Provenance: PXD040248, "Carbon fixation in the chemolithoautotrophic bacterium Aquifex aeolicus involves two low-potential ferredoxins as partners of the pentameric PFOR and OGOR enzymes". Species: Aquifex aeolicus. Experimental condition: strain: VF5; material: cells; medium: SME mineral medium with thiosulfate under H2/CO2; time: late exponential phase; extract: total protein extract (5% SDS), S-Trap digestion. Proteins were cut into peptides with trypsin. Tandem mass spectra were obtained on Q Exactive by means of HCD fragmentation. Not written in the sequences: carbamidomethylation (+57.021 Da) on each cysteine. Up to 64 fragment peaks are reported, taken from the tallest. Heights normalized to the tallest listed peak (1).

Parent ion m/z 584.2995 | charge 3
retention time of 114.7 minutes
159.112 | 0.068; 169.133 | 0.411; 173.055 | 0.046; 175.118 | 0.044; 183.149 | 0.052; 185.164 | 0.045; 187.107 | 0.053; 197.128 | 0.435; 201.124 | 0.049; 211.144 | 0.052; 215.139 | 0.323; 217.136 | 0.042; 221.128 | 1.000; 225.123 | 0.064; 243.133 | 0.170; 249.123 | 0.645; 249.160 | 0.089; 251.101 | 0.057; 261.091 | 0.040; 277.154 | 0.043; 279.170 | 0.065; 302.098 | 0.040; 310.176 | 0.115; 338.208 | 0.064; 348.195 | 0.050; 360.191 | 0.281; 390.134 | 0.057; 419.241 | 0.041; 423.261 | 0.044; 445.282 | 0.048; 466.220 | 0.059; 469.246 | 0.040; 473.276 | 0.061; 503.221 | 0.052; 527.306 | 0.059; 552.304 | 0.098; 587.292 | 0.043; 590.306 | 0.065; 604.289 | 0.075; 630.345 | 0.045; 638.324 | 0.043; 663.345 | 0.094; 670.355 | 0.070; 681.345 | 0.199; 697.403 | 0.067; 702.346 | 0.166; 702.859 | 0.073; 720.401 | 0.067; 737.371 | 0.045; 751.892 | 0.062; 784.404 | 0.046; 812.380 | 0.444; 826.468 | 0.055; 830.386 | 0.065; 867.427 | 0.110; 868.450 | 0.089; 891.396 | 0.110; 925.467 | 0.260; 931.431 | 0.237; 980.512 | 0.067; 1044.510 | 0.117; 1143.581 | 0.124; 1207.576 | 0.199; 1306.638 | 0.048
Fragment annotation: {"221.128": "a2", "249.123": "b2", "812.380": "y7-H2O", "197.128": "int. VP", "169.133": "int. VP-CO", "215.139": "int. IT", "360.191": "int. PVY", "931.431": "y8", "1207.576": "y10", "702.346": "y12²⁺", "1143.581": "y10-CH4SO", "1044.510": "y9", "867.427": "y8-CH4SO", "249.160": "int. YI-CO", "604.289": "y10²⁺", "670.355": "y12-CH4SO²⁺", "980.512": "y9-CH4SO", "830.386": "y7", "751.892": "y13²⁺", "473.276": "int. PVYI", "466.220": "y8²⁺", "348.195": "b3", "1306.638": "y11", "587.292": "y5", "638.324": "y6-CH4SO", "277.154": "int. YI"}
Interpretation: TFVPVYITQDM(ox)VGHK (firm, 99%)
Precursor mass error: +0.4 ppm
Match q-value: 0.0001
Species: Aquifex aeolicus
Measured neutral mass: 1749.877 Da
Residues whose order the peaks leave open: T1-F2, Q9-D10, M11-K15